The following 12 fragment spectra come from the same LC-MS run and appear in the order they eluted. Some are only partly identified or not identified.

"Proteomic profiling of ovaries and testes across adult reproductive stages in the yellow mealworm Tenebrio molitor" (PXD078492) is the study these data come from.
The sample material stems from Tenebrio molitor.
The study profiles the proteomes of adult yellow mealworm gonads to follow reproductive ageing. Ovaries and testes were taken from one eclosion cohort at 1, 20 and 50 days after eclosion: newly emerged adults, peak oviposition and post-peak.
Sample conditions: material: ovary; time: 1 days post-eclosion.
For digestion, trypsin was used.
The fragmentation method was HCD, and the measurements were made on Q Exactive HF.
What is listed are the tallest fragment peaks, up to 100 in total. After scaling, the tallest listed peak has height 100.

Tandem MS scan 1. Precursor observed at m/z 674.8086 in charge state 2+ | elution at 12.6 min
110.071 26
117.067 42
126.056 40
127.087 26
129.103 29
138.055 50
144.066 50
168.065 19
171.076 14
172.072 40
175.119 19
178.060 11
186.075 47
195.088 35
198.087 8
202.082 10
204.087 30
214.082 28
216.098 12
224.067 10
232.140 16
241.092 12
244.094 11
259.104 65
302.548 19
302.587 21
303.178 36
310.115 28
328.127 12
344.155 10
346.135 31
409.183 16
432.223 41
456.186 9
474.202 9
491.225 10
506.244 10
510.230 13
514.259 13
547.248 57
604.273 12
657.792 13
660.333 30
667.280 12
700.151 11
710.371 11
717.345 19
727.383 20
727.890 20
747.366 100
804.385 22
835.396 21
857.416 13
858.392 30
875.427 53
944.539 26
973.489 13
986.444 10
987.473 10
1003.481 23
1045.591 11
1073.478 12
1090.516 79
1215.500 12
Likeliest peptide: [Carbamidomethyl]-SNSQQSLDEAGR
Chance of being right: 70%
Other possibilities: something else (30%)
Neutral mass: 1347.603 Da
Fragment assignments:
| m/z | ion |
|---|---|
| 175.119 | y1 |
| 232.140 | y2 |
| 303.178 | y3 |
| 432.223 | y4 |
| 547.248 | y5 |
| 660.333 | y6 |
| 747.366 | y7 |
| 875.427 | y8 |
| 1003.481 | y9 |
| 1090.516 | y10 |
| 259.104 | b2 |
| 346.135 | b3 |
| 474.202 | b4 |
| 857.416 | y8-H2O |
| 858.392 | y8-NH3 |
| 986.444 | y9-NH3 |
| 1073.478 | y10-NH3 |
| 241.092 | b2-H2O |
| 328.127 | b3-H2O |
| 456.186 | b4-H2O |
| 117.067 | a1 |
| 198.087 | internal-SQ-H2O |
| 202.082 | internal-NS |
| 216.098 | internal-SQ |
| 344.155 | internal-SQQ |

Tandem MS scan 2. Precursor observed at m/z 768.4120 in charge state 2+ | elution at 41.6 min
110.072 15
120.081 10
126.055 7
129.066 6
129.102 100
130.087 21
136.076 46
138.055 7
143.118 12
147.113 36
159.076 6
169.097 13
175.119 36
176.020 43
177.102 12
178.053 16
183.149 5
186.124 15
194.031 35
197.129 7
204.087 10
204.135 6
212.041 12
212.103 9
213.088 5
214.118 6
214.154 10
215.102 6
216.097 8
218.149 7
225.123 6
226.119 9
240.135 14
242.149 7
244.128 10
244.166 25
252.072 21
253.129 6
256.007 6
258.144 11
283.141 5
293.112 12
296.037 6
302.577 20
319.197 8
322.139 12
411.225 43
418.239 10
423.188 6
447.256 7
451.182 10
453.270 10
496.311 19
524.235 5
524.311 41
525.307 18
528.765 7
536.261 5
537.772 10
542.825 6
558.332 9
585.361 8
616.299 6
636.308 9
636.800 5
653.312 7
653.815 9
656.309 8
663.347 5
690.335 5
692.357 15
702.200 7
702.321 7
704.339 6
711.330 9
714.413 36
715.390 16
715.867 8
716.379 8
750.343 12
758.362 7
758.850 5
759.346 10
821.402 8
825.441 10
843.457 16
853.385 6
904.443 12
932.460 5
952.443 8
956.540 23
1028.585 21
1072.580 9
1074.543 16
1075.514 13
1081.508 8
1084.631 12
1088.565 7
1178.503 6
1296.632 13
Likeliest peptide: SAYEKIEPAVQTAK isolated at M+1
Chance of being right: 99%
Mods: none
Neutral mass: 1534.809 Da (M+1 peak)
Fragment assignments:
| m/z | ion |
|---|---|
| 147.113 | y1 |
| 218.149 | y2 |
| 319.197 | y3 |
| 447.256 | y4 |
| 714.413 | y7 |
| 843.457 | y8 |
| 956.540 | y9 |
| 1084.631 | y10 |
| 542.825 | y10++ |
| 159.076 | b2 |
| 322.139 | b3 |
| 451.182 | b4 |
| 692.357 | b6 |
| 821.402 | b7 |
| 1088.565 | b10 |
| 129.102 | y1-H2O |
| 130.087 | y1-NH3 |
| 825.441 | y8-H2O |
| 715.390 | y13-H2O++ |
| 423.188 | a4 |
| 411.225 | internal-IEPA |
| 136.076 | imm(Y) |

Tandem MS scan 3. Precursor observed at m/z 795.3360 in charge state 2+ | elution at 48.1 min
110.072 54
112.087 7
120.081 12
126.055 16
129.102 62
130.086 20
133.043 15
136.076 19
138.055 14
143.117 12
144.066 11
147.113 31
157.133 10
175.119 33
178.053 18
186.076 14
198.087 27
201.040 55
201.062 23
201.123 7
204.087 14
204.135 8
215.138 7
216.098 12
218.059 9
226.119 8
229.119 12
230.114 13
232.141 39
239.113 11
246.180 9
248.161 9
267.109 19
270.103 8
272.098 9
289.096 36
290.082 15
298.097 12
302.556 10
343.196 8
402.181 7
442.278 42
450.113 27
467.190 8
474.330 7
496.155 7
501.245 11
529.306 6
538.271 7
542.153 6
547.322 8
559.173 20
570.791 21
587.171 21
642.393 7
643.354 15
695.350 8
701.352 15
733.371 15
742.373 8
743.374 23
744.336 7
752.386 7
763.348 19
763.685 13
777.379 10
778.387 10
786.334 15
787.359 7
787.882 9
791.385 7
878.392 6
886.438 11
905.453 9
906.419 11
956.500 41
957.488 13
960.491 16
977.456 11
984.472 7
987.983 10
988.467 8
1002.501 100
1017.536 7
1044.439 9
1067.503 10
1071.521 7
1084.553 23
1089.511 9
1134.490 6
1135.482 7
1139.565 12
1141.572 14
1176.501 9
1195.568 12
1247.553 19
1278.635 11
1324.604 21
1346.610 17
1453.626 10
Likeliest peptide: C[Carbamidomethyl]EC[Carbamidomethyl]HPGFSLGPDGR isolated at M+1
Chance of being right: 99%
Mods: carbamidomethylation on C1 and carbamidomethylation on C3
Neutral mass: 1588.657 Da (M+1 peak)
Fragment assignments:
| m/z | ion |
|---|---|
| 175.119 | y1 |
| 232.141 | y2 |
| 501.245 | y5 |
| 701.352 | y7 |
| 905.453 | y9 |
| 1002.501 | y10 |
| 1139.565 | y11 |
| 290.082 | b2 |
| 450.113 | b3 |
| 587.171 | b4 |
| 133.043 | a1 |
| 559.173 | a4 |
| 786.334 | p-NH3++ |
| 110.072 | imm(H) |
| 112.087 | imm(R-NH3) |
| 120.081 | imm(F) |

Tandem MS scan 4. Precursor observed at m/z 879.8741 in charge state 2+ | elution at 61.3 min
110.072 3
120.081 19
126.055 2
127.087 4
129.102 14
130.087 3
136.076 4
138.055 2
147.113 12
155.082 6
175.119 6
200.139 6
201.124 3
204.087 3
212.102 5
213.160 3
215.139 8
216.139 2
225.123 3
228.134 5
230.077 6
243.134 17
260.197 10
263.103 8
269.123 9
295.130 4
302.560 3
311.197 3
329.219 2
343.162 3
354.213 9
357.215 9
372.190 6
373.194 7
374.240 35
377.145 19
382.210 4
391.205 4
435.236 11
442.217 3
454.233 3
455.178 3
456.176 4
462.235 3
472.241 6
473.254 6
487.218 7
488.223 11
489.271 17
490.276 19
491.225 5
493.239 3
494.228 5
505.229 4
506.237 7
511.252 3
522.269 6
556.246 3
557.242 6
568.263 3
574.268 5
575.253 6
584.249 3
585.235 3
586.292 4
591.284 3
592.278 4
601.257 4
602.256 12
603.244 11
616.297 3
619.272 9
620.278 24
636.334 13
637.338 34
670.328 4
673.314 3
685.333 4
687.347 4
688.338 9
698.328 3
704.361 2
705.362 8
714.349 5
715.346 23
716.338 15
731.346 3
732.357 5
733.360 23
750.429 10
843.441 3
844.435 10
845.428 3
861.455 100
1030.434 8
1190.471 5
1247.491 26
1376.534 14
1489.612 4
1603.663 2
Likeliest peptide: GPNLEGC[Carbamidomethyl]GC[Carbamidomethyl]QYSPYR isolated at M+1
Chance of being right: 99%
Mods: carbamidomethylation on C7 and carbamidomethylation on C9
Neutral mass: 1757.734 Da (M+1 peak)
Fragment assignments:
| m/z | ion |
|---|---|
| 175.119 | y1 |
| 435.236 | y3 |
| 522.269 | y4 |
| 685.333 | y5 |
| 487.218 | y7++ |
| 1030.434 | y8 |
| 1190.471 | y9 |
| 1247.491 | y10 |
| 1376.534 | y11 |
| 1489.612 | y12 |
| 1603.663 | y13 |
| 155.082 | b2 |
| 269.123 | b3 |
| 382.210 | b4 |
| 511.252 | b5 |
| 568.263 | b6 |
| 493.239 | b5-H2O |
| 494.228 | b5-NH3 |
| 127.087 | a2 |
| 354.213 | a4 |
| 136.076 | imm(Y) |

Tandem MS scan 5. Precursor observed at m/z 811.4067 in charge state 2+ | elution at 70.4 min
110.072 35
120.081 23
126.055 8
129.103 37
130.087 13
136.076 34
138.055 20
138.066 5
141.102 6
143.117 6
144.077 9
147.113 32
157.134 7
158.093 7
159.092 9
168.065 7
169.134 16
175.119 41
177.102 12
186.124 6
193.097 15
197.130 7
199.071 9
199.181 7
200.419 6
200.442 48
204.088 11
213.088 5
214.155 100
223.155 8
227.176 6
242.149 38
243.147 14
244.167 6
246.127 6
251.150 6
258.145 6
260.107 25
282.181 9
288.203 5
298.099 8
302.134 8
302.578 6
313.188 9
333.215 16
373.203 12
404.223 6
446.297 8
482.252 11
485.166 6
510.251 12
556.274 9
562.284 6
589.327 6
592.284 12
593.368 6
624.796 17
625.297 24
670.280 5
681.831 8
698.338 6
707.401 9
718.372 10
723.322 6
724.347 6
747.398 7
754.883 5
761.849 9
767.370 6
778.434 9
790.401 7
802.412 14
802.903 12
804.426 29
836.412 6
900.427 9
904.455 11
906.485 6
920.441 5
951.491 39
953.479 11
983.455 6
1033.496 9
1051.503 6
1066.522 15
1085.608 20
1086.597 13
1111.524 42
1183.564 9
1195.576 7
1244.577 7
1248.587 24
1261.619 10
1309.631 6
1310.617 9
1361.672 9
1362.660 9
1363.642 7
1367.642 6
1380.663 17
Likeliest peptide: [Carbamidomethyl]-AIANEC[Carbamidomethyl]QANFISVK
Chance of being right: 60%
Other possibilities: something else (40%)
Neutral mass: 1620.799 Da
Fragment assignments:
| m/z | ion |
|---|---|
| 147.113 | y1 |
| 333.215 | y3 |
| 446.297 | y4 |
| 593.368 | y5 |
| 707.401 | y6 |
| 778.434 | y7 |
| 1066.522 | y9 |
| 1195.576 | y10 |
| 1309.631 | y11 |
| 1380.663 | y12 |
| 242.149 | b2 |
| 313.188 | b3 |
| 556.274 | b5 |
| 129.103 | y1-H2O |
| 130.087 | y1-NH3 |
| 1362.660 | y12-H2O |
| 1363.642 | y12-NH3 |
| 681.831 | y12-H2O++ |
| 214.155 | a2 |
| 802.412 | p-H2O++ |
| 802.903 | p-NH3++ |
| 120.081 | imm(F) |

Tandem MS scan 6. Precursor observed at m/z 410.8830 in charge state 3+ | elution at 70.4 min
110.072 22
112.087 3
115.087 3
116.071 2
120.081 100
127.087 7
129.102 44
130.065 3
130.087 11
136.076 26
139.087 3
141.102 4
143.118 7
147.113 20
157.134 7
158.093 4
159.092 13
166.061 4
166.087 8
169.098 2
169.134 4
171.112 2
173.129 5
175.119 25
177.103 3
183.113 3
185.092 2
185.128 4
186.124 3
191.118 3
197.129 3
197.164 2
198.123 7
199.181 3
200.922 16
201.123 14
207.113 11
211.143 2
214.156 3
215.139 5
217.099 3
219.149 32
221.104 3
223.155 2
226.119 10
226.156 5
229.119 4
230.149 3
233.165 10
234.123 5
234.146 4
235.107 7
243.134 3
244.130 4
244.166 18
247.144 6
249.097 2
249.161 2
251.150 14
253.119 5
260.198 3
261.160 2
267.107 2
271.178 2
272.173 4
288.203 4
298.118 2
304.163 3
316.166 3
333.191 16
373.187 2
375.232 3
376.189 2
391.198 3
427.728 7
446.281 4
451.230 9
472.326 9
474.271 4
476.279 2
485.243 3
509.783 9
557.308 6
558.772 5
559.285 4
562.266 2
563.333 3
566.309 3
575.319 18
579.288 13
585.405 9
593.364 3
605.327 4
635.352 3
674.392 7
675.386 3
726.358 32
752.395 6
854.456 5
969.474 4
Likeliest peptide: IFDKFQFER isolated at M+1
Chance of being right: 99%
Mods: none
Neutral mass: 1229.627 Da (M+1 peak)
Fragment assignments:
| m/z | ion |
|---|---|
| 175.119 | y1 |
| 304.163 | y2 |
| 451.230 | y3 |
| 226.119 | y3++ |
| 579.288 | y4 |
| 726.358 | y5 |
| 854.456 | y6 |
| 427.728 | y6++ |
| 969.474 | y7 |
| 485.243 | y7++ |
| 558.772 | y8++ |
| 261.160 | b2 |
| 376.189 | b3 |
| 158.093 | y1-NH3 |
| 562.266 | y4-NH3 |
| 244.130 | b4-NH3++ |
| 233.165 | a2 |
| 391.198 | internal-FDK |
| 112.087 | imm(R-NH3) |
| 120.081 | imm(F) |

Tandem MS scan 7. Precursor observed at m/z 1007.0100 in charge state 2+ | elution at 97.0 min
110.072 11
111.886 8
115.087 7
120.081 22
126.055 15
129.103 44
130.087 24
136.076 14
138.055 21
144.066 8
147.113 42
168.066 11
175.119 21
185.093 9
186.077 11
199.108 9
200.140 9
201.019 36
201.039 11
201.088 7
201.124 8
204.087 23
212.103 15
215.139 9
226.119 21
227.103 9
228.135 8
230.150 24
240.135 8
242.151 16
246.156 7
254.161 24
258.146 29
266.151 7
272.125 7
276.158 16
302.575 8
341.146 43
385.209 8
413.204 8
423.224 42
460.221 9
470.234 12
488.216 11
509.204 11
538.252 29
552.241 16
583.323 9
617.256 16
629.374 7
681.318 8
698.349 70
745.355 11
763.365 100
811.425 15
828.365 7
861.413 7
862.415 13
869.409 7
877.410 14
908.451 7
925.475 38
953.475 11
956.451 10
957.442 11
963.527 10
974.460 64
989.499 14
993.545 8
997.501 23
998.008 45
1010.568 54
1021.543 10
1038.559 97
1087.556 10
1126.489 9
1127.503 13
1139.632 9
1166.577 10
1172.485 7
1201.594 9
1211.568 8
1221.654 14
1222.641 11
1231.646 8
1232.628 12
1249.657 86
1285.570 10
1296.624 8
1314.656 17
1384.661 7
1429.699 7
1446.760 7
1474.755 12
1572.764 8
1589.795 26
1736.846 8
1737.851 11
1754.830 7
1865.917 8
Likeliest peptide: RPSEIDINLPNPQDFEK isolated at M+1
Chance of being right: 99%
Mods: none
Neutral mass: 2012.005 Da (M+1 peak)
Fragment assignments:
| m/z | ion |
|---|---|
| 147.113 | y1 |
| 276.158 | y2 |
| 423.224 | y3 |
| 538.252 | y4 |
| 763.365 | y6 |
| 877.410 | y7 |
| 974.460 | y8 |
| 1087.556 | y9 |
| 1201.594 | y10 |
| 1314.656 | y11 |
| 1429.699 | y12 |
| 254.161 | b2 |
| 470.234 | b4 |
| 583.323 | b5 |
| 698.349 | b6 |
| 811.425 | b7 |
| 925.475 | b8 |
| 1038.559 | b9 |
| 1249.657 | b11 |
| 1474.755 | b13 |
| 1589.795 | b14 |
| 1736.846 | b15 |
| 1865.917 | b16 |
| 129.103 | y1-H2O |
| 130.087 | y1-NH3 |
| 258.146 | y2-H2O |
| 745.355 | y6-H2O |
| 956.451 | y8-H2O |
| 957.442 | y8-NH3 |
| 681.318 | b6-NH3 |
| 908.451 | b8-NH3 |
| 1021.543 | b9-NH3 |
| 1231.646 | b11-H2O |
| 1232.628 | b11-NH3 |
| 1572.764 | b14-NH3 |
| 1010.568 | a9 |
| 1221.654 | a11 |
| 997.501 | p-H2O++ |
| 998.008 | p-NH3++ |
| 185.093 | internal-PS |
| 200.140 | internal-IN-CO |
| 212.103 | internal-PN |
| 226.119 | internal-PQ |
| 228.135 | internal-IN |
| 341.146 | internal-PQD |
| 488.216 | internal-PQDF |
| 552.241 | internal-PNPQD |
| 617.256 | internal-PQDFE |
| 120.081 | imm(F) |
| 1737.851 | b15 iso1 |

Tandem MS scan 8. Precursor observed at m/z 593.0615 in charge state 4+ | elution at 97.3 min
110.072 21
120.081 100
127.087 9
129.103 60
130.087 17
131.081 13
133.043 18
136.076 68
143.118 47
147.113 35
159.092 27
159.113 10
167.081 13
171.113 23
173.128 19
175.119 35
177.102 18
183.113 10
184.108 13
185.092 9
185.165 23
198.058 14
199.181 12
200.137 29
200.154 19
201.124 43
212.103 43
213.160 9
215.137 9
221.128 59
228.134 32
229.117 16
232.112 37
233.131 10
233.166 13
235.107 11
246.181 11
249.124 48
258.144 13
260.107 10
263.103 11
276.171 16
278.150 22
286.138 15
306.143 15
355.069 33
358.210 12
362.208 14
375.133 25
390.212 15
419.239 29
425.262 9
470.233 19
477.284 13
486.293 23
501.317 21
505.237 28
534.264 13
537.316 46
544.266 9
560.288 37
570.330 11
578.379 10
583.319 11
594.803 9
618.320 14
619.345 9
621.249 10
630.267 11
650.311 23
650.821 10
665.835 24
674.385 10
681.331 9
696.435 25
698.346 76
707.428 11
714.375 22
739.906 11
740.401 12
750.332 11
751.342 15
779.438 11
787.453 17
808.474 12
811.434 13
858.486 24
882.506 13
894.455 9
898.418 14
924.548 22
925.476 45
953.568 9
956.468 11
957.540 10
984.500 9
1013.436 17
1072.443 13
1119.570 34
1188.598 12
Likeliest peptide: RPSEIDINLPNPQDFEKEVK isolated at M+1
Chance of being right: 99%
Mods: none
Neutral mass: 2368.217 Da (M+1 peak)
Fragment assignments:
| m/z | ion |
|---|---|
| 147.113 | y1 |
| 246.181 | y2 |
| 779.438 | y6 |
| 894.455 | y7 |
| 1119.570 | y9 |
| 560.288 | y9++ |
| 665.835 | y11++ |
| 470.233 | b4 |
| 583.319 | b5 |
| 698.346 | b6 |
| 811.434 | b7 |
| 925.476 | b8 |
| 129.103 | y1-H2O |
| 130.087 | y1-NH3 |
| 486.293 | y4-NH3 |
| 120.081 | imm(F) |

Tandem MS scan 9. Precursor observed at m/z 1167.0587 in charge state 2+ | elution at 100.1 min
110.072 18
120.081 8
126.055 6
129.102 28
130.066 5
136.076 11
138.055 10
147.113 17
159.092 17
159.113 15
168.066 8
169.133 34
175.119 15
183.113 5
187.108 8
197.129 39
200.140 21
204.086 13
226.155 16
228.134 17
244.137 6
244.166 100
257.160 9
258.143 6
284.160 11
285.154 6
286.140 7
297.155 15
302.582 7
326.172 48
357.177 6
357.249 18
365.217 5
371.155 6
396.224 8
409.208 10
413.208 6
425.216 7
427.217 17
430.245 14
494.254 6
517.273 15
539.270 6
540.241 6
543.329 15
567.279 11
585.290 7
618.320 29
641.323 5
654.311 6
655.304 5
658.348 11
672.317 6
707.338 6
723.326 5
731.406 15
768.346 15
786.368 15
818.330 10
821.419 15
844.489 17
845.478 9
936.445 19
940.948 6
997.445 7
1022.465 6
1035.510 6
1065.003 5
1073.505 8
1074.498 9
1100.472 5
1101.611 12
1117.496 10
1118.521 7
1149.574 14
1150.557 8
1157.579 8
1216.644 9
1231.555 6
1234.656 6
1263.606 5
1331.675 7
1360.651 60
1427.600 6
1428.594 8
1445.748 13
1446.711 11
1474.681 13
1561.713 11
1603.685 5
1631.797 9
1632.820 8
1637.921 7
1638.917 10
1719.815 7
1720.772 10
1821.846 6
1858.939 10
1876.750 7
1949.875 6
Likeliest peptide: SVPVETGTSNPNNVDYDWLPK isolated at M+1
Chance of being right: 99%
Mods: none
Neutral mass: 2332.103 Da (M+1 peak)
Fragment assignments:
| m/z | ion |
|---|---|
| 147.113 | y1 |
| 244.166 | y2 |
| 357.249 | y3 |
| 543.329 | y4 |
| 658.348 | y5 |
| 821.419 | y6 |
| 936.445 | y7 |
| 1035.510 | y8 |
| 1263.606 | y10 |
| 1360.651 | y11 |
| 1474.681 | y12 |
| 1561.713 | y13 |
| 1949.875 | y17 |
| 1073.505 | y19++ |
| 187.108 | b2 |
| 284.160 | b3 |
| 129.102 | y1-H2O |
| 226.155 | y2-H2O |
| 641.323 | y5-NH3 |
| 672.317 | y11-NH3++ |
| 1065.003 | y19-NH3++ |
| 365.217 | b4-H2O |
| 159.113 | a2 |
| 326.172 | internal-PVE |
| 425.216 | internal-PNNV |
| 427.217 | internal-PVET |
| 540.241 | internal-PNNVD |
| 585.290 | internal-PVETGT |
| 136.076 | imm(Y) |
| 159.092 | imm(W) |

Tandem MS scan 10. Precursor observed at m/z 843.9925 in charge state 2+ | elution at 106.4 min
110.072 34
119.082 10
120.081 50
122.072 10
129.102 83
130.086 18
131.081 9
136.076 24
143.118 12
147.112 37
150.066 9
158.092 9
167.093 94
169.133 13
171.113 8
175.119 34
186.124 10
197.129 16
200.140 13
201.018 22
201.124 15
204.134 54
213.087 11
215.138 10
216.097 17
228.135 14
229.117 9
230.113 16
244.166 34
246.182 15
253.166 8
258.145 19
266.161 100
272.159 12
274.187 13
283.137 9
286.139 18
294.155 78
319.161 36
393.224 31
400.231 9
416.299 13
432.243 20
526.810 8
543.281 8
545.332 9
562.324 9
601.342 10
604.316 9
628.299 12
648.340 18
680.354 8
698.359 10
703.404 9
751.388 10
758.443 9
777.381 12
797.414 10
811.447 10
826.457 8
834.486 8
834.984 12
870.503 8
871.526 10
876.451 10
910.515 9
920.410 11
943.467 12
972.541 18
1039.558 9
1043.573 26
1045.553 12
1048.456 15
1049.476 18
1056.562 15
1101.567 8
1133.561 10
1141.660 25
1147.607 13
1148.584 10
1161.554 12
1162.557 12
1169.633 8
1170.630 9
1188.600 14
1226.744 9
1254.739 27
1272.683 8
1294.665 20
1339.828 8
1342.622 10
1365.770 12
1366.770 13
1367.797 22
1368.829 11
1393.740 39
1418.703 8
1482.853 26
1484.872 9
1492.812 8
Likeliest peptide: LREGVTLTLSALIDGK isolated at M+1
Chance of being right: 90%
Mods: none
Neutral mass: 1685.970 Da (M+1 peak)
Fragment assignments:
| m/z | ion |
|---|---|
| 147.112 | y1 |
| 204.134 | y2 |
| 319.161 | y3 |
| 432.243 | y4 |
| 545.332 | y5 |
| 703.404 | y7 |
| 870.503 | b8 |
| 1141.660 | b11 |
| 1254.739 | b12 |
| 1482.853 | b14 |
| 129.102 | y1-H2O |
| 130.086 | y1-NH3 |
| 186.124 | y2-H2O |
| 400.231 | y8-NH3++ |
| 253.166 | b2-NH3 |
| 526.810 | b10-H2O++ |
| 562.324 | b11-H2O++ |
| 1226.744 | a12 |
| 834.486 | p-H2O++ |
| 834.984 | p-NH3++ |

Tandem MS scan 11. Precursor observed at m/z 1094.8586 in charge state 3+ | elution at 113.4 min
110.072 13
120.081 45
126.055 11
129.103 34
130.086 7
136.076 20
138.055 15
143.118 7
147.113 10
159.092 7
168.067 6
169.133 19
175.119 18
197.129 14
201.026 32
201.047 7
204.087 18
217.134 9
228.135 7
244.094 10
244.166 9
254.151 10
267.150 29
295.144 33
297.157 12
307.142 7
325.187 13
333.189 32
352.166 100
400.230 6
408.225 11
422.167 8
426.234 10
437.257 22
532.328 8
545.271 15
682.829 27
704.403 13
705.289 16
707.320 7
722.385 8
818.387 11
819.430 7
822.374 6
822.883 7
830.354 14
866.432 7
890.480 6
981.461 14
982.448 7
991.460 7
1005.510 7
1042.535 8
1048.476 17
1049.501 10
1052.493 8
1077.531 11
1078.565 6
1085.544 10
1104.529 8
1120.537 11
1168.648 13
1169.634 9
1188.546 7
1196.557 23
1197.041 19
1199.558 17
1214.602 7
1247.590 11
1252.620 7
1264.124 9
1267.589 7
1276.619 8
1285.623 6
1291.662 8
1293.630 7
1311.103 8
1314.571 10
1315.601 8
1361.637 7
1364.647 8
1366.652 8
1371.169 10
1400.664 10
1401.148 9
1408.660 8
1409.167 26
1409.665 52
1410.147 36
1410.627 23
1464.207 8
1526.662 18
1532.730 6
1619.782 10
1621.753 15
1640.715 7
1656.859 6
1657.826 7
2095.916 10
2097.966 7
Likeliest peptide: FFGLPVGATPAQPTKENPDDFAYLC[Carbamidomethyl]PDGTR isolated at M+1
Chance of being right: 99%
Mods: carbamidomethylation on C25
Neutral mass: 3281.554 Da (M+1 peak)
Fragment assignments:
| m/z | ion |
|---|---|
| 175.119 | y1 |
| 333.189 | y3 |
| 545.271 | y5 |
| 705.289 | y6 |
| 818.387 | y7 |
| 981.461 | y8 |
| 1052.493 | y9 |
| 1199.558 | y10 |
| 1314.571 | y11 |
| 1526.662 | y13 |
| 1640.715 | y14 |
| 2095.916 | y18 |
| 1048.476 | y18++ |
| 1196.557 | y21++ |
| 1311.103 | y24++ |
| 1409.167 | y26++ |
| 295.144 | b2 |
| 352.166 | b3 |
| 890.480 | b9 |
| 1400.664 | y26-NH3++ |
| 1408.660 | b26-H2O++ |
| 267.150 | a2 |
| 228.135 | internal-VGA |
| 254.151 | internal-PVG |
| 297.157 | internal-PAQ |
| 325.187 | internal-PVGA |
| 426.234 | internal-PVGAT |
| 120.081 | imm(F) |
| 136.076 | imm(Y) |
| 1409.665 | y26++ iso1 |

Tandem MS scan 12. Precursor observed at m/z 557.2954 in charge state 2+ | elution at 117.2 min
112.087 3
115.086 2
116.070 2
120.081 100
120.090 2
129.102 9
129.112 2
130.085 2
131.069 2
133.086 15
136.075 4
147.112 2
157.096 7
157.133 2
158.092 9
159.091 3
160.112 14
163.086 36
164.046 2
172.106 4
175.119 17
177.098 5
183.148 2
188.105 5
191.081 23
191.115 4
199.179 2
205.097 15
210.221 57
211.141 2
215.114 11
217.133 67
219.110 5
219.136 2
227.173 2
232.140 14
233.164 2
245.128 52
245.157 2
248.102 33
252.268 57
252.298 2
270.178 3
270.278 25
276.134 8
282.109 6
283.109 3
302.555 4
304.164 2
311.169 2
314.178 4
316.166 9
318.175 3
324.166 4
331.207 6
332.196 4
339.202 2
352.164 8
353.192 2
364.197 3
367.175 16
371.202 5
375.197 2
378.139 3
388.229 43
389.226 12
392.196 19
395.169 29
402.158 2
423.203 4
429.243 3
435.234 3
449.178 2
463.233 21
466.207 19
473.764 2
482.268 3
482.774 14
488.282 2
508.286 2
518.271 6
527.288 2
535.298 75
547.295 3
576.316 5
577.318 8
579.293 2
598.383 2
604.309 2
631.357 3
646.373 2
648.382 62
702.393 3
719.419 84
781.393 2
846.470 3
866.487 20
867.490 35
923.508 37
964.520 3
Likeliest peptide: [Carbamyl]-FGFALFGVGR
Chance of being right: 90%
Mods: carbamylation on the N-terminus
Neutral mass: 1112.576 Da
Fragment assignments:
| m/z | ion |
|---|---|
| 175.119 | y1 |
| 232.140 | y2 |
| 331.207 | y3 |
| 388.229 | y4 |
| 535.298 | y5 |
| 648.382 | y6 |
| 719.419 | y7 |
| 866.487 | y8 |
| 923.508 | y9 |
| 191.081 | b1 |
| 248.102 | b2 |
| 395.169 | b3 |
| 466.207 | b4 |
| 579.293 | b5 |
| 158.092 | y1-NH3 |
| 215.114 | y2-NH3 |
| 314.178 | y3-NH3 |
| 371.202 | y4-NH3 |
| 518.271 | y5-NH3 |
| 631.357 | y6-NH3 |
| 702.393 | y7-NH3 |
| 163.086 | a1 |
| 367.175 | a3 |
| 129.102 | internal-GV-CO |
| 157.096 | internal-GV |
| 191.115 | internal-FA-CO |
| 205.097 | internal-GF |
| 219.110 | internal-FA |
| 276.134 | internal-GFA |
| 304.164 | internal-FGV |
| 332.196 | internal-FAL |
| 112.087 | imm(R-NH3) |
| 120.081 | imm(F) |
| 129.112 | imm(R) |